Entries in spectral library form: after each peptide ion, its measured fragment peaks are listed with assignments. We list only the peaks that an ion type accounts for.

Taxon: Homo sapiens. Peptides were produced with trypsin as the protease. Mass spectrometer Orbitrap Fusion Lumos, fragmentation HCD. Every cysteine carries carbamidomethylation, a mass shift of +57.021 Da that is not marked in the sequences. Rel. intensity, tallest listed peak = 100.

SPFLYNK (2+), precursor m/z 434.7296
120.081	60	imm(F)
129.102	96	y1-H2O
130.086	54	y1-NH3
136.076	29	imm(Y)
147.113	100	y1
157.097	91	a2
185.092	42	b2
217.134	37	internal PF-CO
244.129	22	y2-NH3
245.129	29	internal PF
261.157	83	y2
278.114	11	internal YN
314.150	11	b3-H2O
332.161	21	b3
358.214	16	internal PFL
391.216	68	y6²⁺
407.194	9	y3-NH3
424.220	67	y3
537.304	68	y4
684.372	93	y5
Certainty: highly likely